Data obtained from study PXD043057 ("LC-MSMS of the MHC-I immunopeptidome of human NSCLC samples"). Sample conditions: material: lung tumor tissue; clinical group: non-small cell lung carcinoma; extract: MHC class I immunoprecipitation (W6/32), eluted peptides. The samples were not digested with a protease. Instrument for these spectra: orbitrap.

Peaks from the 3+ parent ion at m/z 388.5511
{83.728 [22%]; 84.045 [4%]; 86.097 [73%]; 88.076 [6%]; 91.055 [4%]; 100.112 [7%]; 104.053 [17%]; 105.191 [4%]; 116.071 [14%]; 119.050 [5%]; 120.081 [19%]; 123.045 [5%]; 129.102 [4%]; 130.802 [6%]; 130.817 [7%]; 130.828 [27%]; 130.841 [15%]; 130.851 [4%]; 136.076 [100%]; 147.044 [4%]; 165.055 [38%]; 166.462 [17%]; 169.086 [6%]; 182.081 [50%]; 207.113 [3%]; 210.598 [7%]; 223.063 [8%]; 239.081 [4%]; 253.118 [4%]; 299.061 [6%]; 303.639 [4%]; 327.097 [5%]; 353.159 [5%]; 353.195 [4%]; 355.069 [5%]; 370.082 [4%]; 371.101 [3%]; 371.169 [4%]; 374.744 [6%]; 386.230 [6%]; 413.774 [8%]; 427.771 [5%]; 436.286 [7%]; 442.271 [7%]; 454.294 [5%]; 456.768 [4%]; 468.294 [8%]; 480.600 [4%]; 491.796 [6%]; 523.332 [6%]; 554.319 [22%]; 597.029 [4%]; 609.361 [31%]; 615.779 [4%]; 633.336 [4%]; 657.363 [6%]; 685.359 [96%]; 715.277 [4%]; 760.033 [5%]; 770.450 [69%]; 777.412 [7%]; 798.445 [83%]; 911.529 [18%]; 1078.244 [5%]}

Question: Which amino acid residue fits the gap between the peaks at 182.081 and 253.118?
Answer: With a residue mass of 71.037, alanine (A) matches the gap of 71.037.

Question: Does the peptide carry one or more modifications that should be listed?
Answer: None to report.

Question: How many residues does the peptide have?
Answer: The peptide is 9 residues long.

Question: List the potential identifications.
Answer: FLRHMILAY [firm]

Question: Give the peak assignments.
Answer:
136.08	Imm-Y
685.36	b_5
798.45	b_6
86.10	Imm-L/I
770.45	a_6
182.08	y_1
554.32	b_4
120.08	Imm-F
911.53	b_7
104.05	Imm-M
657.36	a_5
253.12	y_2

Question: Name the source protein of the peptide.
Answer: Anaphase-promoting complex subunit 5 (ANAPC5, Q9UJX4), residues 135 to 143.

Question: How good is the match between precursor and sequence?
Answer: Taking 388.5513 as the calculated m/z, the error equals -0.6 ppm.

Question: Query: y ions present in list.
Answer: y1 and y2.